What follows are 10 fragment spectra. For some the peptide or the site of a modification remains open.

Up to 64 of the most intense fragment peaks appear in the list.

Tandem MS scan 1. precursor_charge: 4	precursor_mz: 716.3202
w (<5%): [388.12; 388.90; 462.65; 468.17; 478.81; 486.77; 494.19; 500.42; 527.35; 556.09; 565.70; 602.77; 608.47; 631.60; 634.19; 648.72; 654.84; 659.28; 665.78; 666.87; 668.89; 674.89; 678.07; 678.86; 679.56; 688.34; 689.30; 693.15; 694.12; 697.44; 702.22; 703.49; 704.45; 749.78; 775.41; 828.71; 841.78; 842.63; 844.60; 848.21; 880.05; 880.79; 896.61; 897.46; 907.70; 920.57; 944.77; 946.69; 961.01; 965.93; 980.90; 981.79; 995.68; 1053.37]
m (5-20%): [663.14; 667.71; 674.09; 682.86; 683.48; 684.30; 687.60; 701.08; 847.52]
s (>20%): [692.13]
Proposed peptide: SHLRPPGNISGSQS[Phospho]PPVES[Phospho]PGSYHSK (confidence 60%); SHLRPPGNISGS[Phospho]QSPPVES[Phospho]PGSYHSK (confidence 20%); SHLRPPGNIS[Phospho]GSQSPPVES[Phospho]PGSYHSK (confidence 15%)
Peaks accounted for (best match): 486.77 = b9++, 682.86 = y12++, 688.34 = b6+, 692.13 = precursor-H3PO4++++, 701.08 = b14-H3PO4++, 896.61 = b17++, 995.68 = b19-H3PO4++

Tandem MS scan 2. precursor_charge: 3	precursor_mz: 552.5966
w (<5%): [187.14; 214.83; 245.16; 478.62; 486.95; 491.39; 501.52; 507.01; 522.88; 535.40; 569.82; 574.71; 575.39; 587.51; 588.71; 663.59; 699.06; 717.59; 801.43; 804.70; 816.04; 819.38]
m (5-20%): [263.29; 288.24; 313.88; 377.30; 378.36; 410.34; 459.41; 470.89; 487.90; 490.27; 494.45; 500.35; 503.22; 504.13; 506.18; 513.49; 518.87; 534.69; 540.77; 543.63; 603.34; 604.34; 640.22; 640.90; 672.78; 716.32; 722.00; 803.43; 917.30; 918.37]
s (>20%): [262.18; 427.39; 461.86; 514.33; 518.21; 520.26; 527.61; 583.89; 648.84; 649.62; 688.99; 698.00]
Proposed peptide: RRDS[Phospho]EESLLLDSR (confidence 98%)
Modifications: phosphorylation on S4
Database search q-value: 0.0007
Taxon: Arabidopsis thaliana
Peaks accounted for: 245.16 = y2-NH3+, 262.18 = y2+, 313.88 = b5-H3PO4++, 377.30 = y3+, 410.34 = b3-H2O+, 427.39 = b6++, 470.89 = b7++, 490.27 = y4+, 491.39 = y4+ 13C, 518.21 = b8-H2O++, 520.26 = precursor-H3PO4+++, 527.61 = b8++, 534.69 = b9-H3PO4++, 583.89 = b9++, 603.34 = y5+, 604.34 = y5+ 13C, 640.22 = b10++, 648.84 = b11-H3PO4++, 688.99 = b11-H2O++, 698.00 = b11++, 716.32 = y6+, 803.43 = y7+

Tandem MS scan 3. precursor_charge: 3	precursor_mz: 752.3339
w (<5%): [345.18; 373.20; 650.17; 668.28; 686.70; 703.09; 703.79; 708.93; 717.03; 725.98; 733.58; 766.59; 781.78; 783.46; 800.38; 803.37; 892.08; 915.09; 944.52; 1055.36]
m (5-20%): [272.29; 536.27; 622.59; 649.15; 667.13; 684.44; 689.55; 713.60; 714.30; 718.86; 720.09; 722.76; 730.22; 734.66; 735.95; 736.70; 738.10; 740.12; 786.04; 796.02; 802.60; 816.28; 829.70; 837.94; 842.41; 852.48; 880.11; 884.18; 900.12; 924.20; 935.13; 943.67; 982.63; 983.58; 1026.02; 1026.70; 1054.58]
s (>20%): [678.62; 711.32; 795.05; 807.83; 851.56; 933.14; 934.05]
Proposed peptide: FGSVYLGSQEETSSTKDS[Phospho]PR (confidence 30%); FGSVYLGSQEETSS[Phospho]TKDSPR (confidence 20%); FGSVYLGSQEETSST[Phospho]KDSPR (confidence 15%); FGSVYLGSQEETS[Phospho]STKDSPR (confidence 15%)
Peaks accounted for (best match): 272.29 = y2+, 373.20 = b4-H2O+, 722.76 = y12++, 786.04 = y14-H2O++, 795.05 = y14++, 802.60 = y15-H3PO4++, 851.56 = y15++ or b16++, 884.18 = y16-H3PO4++, 933.14 = y16++, 943.67 = b18-H3PO4++, 982.63 = y17++, 1026.02 = y18++, 1054.58 = y19++

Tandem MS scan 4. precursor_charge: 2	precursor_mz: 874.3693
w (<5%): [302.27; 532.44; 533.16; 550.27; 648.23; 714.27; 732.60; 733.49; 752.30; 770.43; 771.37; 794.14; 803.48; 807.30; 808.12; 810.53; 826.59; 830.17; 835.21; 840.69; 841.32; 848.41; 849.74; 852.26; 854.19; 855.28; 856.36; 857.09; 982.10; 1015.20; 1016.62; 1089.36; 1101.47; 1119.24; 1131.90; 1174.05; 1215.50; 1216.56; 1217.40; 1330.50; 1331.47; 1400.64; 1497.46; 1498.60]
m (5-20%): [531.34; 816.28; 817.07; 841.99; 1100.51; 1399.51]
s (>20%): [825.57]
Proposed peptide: HLS[Phospho]DDGYFSDSVLGR (confidence 99%)
Modifications: phosphorylation on S3
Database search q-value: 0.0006
Peaks accounted for: 531.34 = y5+, 532.44 = y5+ 13C, 533.16 = b4+, 550.27 = b5-H3PO4+, 648.23 = b5+, 733.49 = y7+, 770.43 = b7-H3PO4+, 771.37 = b7-H3PO4+ 13C, 825.57 = precursor-H3PO4++, 1100.51 = y10+, 1101.47 = y10+ 13C, 1215.50 = y11+, 1216.56 = y11+ 13C, 1217.40 = b10+, 1330.50 = y12+, 1331.47 = y12+ 13C, 1399.51 = y13-H3PO4+, 1400.64 = y13-H3PO4+ 13C, 1497.46 = y13+

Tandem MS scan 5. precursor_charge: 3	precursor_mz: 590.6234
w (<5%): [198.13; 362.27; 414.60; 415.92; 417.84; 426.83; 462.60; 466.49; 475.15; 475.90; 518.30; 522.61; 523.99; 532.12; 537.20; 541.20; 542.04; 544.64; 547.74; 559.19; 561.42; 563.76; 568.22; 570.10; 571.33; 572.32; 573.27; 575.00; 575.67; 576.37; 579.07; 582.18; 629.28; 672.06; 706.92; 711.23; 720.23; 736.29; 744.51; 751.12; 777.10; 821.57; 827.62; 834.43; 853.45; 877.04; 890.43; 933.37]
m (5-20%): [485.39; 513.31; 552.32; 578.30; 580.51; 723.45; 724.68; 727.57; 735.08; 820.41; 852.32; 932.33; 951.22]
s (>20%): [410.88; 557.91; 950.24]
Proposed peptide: [Acetyl]-STHS[Phospho]SISQPPLPLAGR (confidence 35%); [Acetyl]-S[Phospho]THSSISQPPLPLAGR (confidence 30%); [Acetyl]-STHSS[Phospho]ISQPPLPLAGR (confidence 25%); [Acetyl]-ST[Phospho]HSSISQPPLPLAGR (confidence 10%)
Peaks accounted for (best match): 410.88 = y8++, 426.83 = b8-H3PO4++, 513.31 = y5+, 557.91 = precursor-H3PO4+++, 580.51 = b11-H3PO4++, 723.45 = y7+, 735.08 = b6+, 820.41 = y8+, 821.57 = y8+ 13C, 852.32 = b8-H3PO4+, 853.45 = b8-H3PO4+ 13C, 950.24 = b8+, 951.22 = b8+ 13C

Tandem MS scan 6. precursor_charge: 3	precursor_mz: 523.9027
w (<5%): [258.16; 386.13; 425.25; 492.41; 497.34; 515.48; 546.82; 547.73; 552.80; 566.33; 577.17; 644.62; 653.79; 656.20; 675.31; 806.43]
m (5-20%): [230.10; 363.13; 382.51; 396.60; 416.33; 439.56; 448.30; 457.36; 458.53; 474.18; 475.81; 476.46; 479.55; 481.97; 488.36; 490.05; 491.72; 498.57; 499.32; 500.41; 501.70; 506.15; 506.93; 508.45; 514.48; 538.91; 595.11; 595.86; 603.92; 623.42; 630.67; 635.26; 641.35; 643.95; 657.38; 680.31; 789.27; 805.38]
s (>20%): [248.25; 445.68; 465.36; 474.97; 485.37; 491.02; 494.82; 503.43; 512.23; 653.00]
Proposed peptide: RTS[Phospho]YSNTGFLDTK (confidence 45%); RTSYS[Phospho]NTGFLDTK (confidence 30%); RT[Phospho]SYSNTGFLDTK (confidence 10%); RTSYSNT[Phospho]GFLDTK (confidence 5%)
Peaks accounted for (best match): 248.25 = y2+, 258.16 = b2+, 363.13 = y3+, 445.68 = b7++, 448.30 = y8++, 465.36 = b8-H2O++, 474.18 = b8++, 476.46 = y4+, 538.91 = b9-H2O++, 623.42 = y5+, 653.00 = b11-H2O++, 675.31 = b5+, 680.31 = y6+, 789.27 = b6+

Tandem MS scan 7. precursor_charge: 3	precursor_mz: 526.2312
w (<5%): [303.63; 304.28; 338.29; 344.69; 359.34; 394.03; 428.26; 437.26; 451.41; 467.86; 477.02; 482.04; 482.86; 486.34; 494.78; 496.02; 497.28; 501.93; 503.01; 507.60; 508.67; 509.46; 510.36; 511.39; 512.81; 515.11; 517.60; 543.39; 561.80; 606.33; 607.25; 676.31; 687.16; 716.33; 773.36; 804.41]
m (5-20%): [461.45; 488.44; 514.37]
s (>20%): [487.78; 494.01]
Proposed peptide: KPVS[Phospho]PSQS[Phospho]PTGFGK (confidence 95%)
Modifications: phosphorylation on S4 and phosphorylation on S8
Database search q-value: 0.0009
Peaks accounted for: 338.29 = y7-H3PO4++, 451.41 = y8++, 494.01 = precursor-H3PO4+++, 606.33 = y6+, 607.25 = y6+ 13C

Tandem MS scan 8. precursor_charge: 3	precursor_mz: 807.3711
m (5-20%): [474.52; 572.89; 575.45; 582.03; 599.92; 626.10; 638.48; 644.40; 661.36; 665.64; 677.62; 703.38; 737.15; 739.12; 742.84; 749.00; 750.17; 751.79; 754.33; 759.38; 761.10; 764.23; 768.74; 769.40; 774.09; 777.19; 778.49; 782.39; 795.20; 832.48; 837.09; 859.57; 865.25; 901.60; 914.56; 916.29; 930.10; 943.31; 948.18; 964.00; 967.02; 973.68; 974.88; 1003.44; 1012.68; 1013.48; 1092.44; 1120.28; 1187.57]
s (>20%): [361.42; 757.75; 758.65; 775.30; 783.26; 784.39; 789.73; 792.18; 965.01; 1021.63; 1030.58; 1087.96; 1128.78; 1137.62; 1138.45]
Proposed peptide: S[Phospho]QTQTQTSGYADGNVVQTIDVK (confidence 75%); SQTQT[Phospho]QTSGYADGNVVQTIDVK (confidence 10%); SQT[Phospho]QTQTSGYADGNVVQTIDVK (confidence 10%); SQTQTQTS[Phospho]GYADGNVVQTIDVK (confidence 5%)
Peaks accounted for (best match): 361.42 = y3+, 474.52 = y4+, 575.45 = y5+, 626.10 = b12-H3PO4++ or b5+, 703.38 = y6+ or b13++, 754.33 = b6+, 761.10 = b15-H3PO4++, 859.57 = b16++, 901.60 = y8+, 1012.68 = y19++, 1021.63 = b19-H2O++, 1030.58 = b19++, 1087.96 = b20++, 1128.78 = b21-H2O++, 1137.62 = b21++, 1187.57 = y11+

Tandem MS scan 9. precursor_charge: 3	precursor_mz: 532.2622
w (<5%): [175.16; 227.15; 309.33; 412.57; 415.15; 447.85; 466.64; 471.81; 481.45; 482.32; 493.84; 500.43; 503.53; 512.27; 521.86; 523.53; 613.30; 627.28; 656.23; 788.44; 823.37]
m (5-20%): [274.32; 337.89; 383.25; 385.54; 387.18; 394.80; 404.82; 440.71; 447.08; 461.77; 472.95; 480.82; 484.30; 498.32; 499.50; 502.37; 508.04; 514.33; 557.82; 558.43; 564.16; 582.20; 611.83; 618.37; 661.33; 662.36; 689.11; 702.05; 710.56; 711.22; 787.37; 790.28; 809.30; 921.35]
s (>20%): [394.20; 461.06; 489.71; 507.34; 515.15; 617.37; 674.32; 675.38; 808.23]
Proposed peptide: S[Phospho]ISITPEIGDDIVR (confidence 55%); SIS[Phospho]ITPEIGDDIVR (confidence 40%)
Peaks accounted for (best match): 175.16 = y1+, 383.25 = b4-H3PO4+, 387.18 = y3+, 394.20 = y7++, 404.82 = b7++, 440.71 = b9-H3PO4++, 461.06 = b8++, 489.71 = b9++, 498.32 = b10-H3PO4++ or y9-H2O++, 502.37 = y4+, 503.53 = y4+ 13C, 507.34 = y9++, 557.82 = y10++, 564.16 = b5-H2O+, 582.20 = b5+, 617.37 = y5+, 618.37 = y5+ 13C, 661.33 = b12++ or b6-H2O+, 674.32 = y6+, 675.38 = y6+ 13C, 711.22 = b13++, 787.37 = y7+, 788.44 = y7+ 13C, 790.28 = b7-H2O+, 808.23 = b7+, 809.30 = b7+ 13C, 823.37 = b8-H3PO4+, 921.35 = b8+

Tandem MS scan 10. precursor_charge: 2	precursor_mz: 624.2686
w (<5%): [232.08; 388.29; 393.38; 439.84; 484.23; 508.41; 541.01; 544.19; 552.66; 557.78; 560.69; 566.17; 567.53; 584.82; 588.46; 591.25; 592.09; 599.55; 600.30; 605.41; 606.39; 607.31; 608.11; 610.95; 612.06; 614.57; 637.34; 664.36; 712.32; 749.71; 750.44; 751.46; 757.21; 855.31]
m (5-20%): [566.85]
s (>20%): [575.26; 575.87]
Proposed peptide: S[Phospho]SDKIEDAFR (confidence 85%); SS[Phospho]DKIEDAFR (confidence 15%)
Modifications: phosphorylation on S1
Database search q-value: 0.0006
Peaks accounted for (best match): 393.38 = y3+, 439.84 = y7++, 541.01 = y9++, 575.26 = precursor-H3PO4++, 637.34 = y5+, 757.21 = b7-H3PO4+

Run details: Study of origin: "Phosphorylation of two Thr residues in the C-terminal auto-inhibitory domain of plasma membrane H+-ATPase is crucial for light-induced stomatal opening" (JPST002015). Sample organism: Arabidopsis thaliana. Proteins were proteolysed with trypsin. The experiment used LTQ Orbitrap as its mass spectrometer. Fragments were measured at unit resolution, so match them within 0.5 m/z.